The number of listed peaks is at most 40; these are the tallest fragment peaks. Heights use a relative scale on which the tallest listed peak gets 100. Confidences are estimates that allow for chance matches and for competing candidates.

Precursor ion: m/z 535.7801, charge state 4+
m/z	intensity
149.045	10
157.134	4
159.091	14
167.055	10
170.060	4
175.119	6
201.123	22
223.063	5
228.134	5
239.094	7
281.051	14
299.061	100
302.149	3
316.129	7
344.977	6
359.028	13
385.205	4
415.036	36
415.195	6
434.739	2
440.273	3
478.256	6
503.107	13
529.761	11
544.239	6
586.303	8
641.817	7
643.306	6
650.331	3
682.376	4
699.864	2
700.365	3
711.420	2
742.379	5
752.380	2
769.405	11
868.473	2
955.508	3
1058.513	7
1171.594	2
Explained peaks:
159.09 → imm. W
175.12 → y1+
201.12 → a2+
385.21 → y6++
415.20 → b3+
434.74 → y7++
440.27 → y3+
478.26 → y8++
529.76 → y9++
544.24 → b4+
586.30 → y10++
641.82 → y11-NH3++
643.31 → b5+
650.33 → y11++
682.38 → y5+
699.86 → y12++
700.37 → y12++ isotope
742.38 → b6+
752.38 → y6-NH3+
769.41 → y6+
868.47 → y7+
955.51 → y8+
1058.51 → y9+
1171.59 → y10+
Best match: DLWEVVVQICSVSNQHKR
Assignment confidence: 99%
Elemental formula: C93H150N28O28S
Monoisotopic mass: 2139.0895 Da
Error: +0.8 ppm
Explained intensity: 38%
Bonds covered: 13 of 17
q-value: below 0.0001
Protein's organism: Mus musculus
Measured neutral mass: 2139.091 Da

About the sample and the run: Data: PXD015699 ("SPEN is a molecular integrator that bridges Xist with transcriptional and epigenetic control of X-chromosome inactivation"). The specimen is from Mus musculus. The sample: material: nuclear extract; extract: GFP-trap immunoprecipitate. Proteins were cut into peptides with trypsin. Instrument and fragmentation method: Q Exactive HF-X, HCD.